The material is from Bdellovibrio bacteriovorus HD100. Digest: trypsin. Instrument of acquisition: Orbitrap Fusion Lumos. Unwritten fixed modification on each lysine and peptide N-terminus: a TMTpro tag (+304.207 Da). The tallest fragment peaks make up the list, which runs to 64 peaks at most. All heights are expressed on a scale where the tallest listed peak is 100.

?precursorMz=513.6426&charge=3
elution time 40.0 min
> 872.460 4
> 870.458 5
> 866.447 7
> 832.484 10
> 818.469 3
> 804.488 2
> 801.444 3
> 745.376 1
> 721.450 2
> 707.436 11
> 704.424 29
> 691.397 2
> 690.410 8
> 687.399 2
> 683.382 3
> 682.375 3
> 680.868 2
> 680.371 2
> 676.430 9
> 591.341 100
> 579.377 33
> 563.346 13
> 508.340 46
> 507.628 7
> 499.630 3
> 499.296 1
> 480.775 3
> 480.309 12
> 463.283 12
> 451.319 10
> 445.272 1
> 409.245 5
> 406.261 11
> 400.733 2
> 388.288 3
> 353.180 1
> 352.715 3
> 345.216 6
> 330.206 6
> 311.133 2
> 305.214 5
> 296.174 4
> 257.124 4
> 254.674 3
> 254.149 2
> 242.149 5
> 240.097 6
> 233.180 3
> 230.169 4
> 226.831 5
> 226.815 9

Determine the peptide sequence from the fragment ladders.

In neutral form, the 3+ precursor at m/z 513.6426 has a mass of 1537.906 Da.

y ions in order from the C-terminus, measured from water plus a proton (19.018):
y1 451.319: +432.301 = K(+304.21)
y2 508.340: +57.021 = G
y3 579.377: +71.037 = A
y4 707.436: +128.059 = Q
Last y -> MH+ (whole peptide): 831.48 = an open gap

b ions: N-terminus first, starting mass one proton (1.007):
b1 406.261: +405.254 = T with the terminal +304.21
b2 463.283: +57.022 = G
b3 591.341: +128.058 = Q
b4 704.424: +113.083 = L/I
b5 832.484: +128.060 = Q

The peptide comes out as TGQIQQAGK, calculated mass 1537.907 Da. These steps cannot tell L from I.

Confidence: confident, 99%
Fragment annotation:
ion	m/z
y1	451.319
y2	508.340
y2++	254.674
y3	579.377
y4	707.436
b1	406.261
b2	463.283
b3	591.341
b4	704.424
b5	832.484
y4-NH3	690.410
y5-NH3	818.469
b2-H2O	445.272
b4-NH3	687.399
a3	563.346
a4	676.430
a5	804.488
int(QI)	242.149
int(QQ)	257.124
intact tag	305.214